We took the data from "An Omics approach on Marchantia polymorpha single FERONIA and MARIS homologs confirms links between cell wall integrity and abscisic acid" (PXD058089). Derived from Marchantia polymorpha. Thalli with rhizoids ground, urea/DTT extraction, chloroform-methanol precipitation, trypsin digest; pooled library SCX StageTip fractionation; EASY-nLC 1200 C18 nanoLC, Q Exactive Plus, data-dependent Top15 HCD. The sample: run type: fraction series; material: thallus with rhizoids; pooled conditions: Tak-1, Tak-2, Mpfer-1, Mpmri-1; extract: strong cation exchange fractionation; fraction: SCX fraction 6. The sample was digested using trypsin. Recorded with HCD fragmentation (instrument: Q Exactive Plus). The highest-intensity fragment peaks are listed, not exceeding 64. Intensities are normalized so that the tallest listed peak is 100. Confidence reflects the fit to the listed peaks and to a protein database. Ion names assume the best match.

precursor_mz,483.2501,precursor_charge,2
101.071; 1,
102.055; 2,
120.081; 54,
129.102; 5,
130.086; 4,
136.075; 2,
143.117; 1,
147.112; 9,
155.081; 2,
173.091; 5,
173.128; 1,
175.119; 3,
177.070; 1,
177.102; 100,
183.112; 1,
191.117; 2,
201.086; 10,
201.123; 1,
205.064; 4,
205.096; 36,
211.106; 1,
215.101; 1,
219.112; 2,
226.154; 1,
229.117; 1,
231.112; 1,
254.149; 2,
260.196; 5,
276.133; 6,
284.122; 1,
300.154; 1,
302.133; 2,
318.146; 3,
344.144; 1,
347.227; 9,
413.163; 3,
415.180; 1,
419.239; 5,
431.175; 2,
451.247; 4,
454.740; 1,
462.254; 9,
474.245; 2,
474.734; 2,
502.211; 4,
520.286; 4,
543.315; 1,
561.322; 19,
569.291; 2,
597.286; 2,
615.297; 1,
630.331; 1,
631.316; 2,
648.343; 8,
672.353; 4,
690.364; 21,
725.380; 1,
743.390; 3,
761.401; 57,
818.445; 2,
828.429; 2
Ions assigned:
102.055 Imm-E
120.081 Imm-F
129.102 y1-H2O
130.086 y1-NH3
147.112 y1
173.091 internal-AE-CO
173.128 internal-SI-CO
177.102 a2
183.112 internal-SI-H2O
191.117 internal-FA-CO
201.086 internal-AE
201.123 internal-SI
205.096 b2
211.106 internal-EV-H2O
215.101 internal-VD
219.112 internal-FA
229.117 internal-EV
260.196 y2
276.133 b3
284.122 internal-VDS-H2O
300.154 internal-AEV
302.133 internal-VDS
344.144 internal-EVD
347.227 y3
415.180 internal-AEVD
431.175 internal-EVDS
454.740 y8^2
462.254 y4
474.245 precursor-H2O^2
474.734 precursor-NH3^2
543.315 y5-H2O
561.322 y5
672.353 y6-H2O
690.364 y6
743.390 y7-H2O
761.401 y7
Top hit: GFAEVDSIK (confidence 0.99)
Modified residues: none
Formula: C43H68N10O15
Calculated monoisotopic mass: 964.4866 Da
Observed mass: 964.486 Da
Residues the ladder does not order: none